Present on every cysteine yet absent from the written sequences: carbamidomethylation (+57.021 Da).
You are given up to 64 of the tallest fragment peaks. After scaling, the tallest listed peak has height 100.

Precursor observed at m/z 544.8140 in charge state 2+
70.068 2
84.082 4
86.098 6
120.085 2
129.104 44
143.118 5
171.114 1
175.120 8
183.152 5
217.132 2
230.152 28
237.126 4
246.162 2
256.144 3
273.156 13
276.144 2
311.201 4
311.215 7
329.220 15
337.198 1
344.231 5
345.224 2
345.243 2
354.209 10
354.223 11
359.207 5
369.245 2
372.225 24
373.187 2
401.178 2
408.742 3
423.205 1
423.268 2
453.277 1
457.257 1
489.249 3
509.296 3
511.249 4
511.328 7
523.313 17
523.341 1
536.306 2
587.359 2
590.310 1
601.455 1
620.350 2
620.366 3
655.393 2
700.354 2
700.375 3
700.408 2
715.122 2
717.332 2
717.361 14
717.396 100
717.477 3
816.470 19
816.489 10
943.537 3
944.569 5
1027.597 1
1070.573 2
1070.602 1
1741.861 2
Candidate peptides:
  [Carbamyl]-TKVPFQVAR, leaning, 80%
Ions assigned:
70.068 2 unknown
84.082 4 imm K-NH3
86.098 6 unknown
120.085 2 unknown
129.104 44 unknown
143.118 5 int. VA-CO
171.114 1 int. VA
175.120 8 y(1)
183.152 5 unknown
217.132 2 unknown
230.152 28 unknown
237.126 4 unknown
246.162 2 unknown
256.144 3 unknown
273.156 13 b(2)
276.144 2 unknown
311.201 4 unknown
311.215 7 unknown
329.220 15 unknown
337.198 1 unknown
344.231 5 a(3)
345.224 2 y(3)
345.243 2 unknown
354.209 10 b(3)-H2O
354.223 11 unknown
359.207 5 y(6) 2+
369.245 2 unknown
372.225 24 b(3)
373.187 2 int. PFQ
401.178 2 unknown
408.742 3 y(7) 2+
423.205 1 unknown
423.268 2 unknown
453.277 1 unknown
457.257 1 unknown
489.249 3 unknown
509.296 3 unknown
511.249 4 unknown
511.328 7 unknown
523.313 17 unknown
523.341 1 unknown
536.306 2 parent-NH3 2+
587.359 2 unknown
590.310 1 unknown
601.455 1 unknown
620.350 2 y(5)
620.366 3 unknown
655.393 2 unknown
700.354 2 unknown
700.375 3 y(6)-NH3
700.408 2 unknown
715.122 2 unknown
717.332 2 unknown
717.361 14 unknown
717.396 100 y(6)
717.477 3 unknown
816.470 19 y(7)
816.489 10 unknown
943.537 3 unknown
944.569 5 y(8)
1027.597 1 unknown
1070.573 2 unknown
1070.602 1 unknown
1741.861 2 unknown

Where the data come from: Species sampled: Streptomyces globisporus. Sample details: material: mycelium; setting: rhizosphere isolate of wild medicinal plants; medium: ISP-4 broth; time: 3 days growth; extract: intracellular proteins, tryptic digest. Digestion protease: trypsin. The spectra were recorded on TripleTOF 5600.